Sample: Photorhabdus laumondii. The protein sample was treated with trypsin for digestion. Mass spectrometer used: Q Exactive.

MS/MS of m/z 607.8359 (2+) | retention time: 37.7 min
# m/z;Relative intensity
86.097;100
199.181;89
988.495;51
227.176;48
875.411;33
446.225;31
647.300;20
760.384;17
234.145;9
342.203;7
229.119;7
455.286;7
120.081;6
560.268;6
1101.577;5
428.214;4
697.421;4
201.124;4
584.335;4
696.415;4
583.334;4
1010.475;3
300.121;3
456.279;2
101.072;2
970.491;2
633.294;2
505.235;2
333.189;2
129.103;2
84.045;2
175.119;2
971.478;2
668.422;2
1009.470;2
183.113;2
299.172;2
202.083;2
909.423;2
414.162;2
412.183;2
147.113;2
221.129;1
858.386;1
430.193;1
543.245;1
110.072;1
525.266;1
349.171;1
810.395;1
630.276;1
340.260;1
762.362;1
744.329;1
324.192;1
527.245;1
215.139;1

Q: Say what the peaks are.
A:
| m/z | ion |
|---|---|
| 147.113 | y1 +K |
| 234.145 | y2 +S |
| 349.171 | y3 +D |
| 446.225 | y4 +P |
| 560.268 | y5 +N |
| 647.300 | y6 +S |
| 760.384 | y7 +I |
| 875.411 | y8 +D |
| 988.495 | y9 +I |
| 1101.577 | y10 +I |
| 227.176 | b2 +II |
| 340.260 | b3 +I |
| 455.286 | b4 +D |
| 129.103 | y1-H2O |
| 428.214 | y4-H2O |
| 543.245 | y5-NH3 |
| 630.276 | y6-NH3 |
| 858.386 | y8-NH3 |
| 970.491 | y9-H2O |
| 971.478 | y9-NH3 |
| 199.181 | a2 |
| 183.113 | IS-H2O internal |
| 201.124 | IS internal |
| 202.083 | SN internal |
| 229.119 | ID internal |
| 300.121 | PDS internal |
| 342.203 | IID internal |
| 414.162 | SNPD internal |
| 430.193 | DISN internal |
| 86.097 | immonium L/I |

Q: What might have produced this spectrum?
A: IIIDISNPDSK - 99%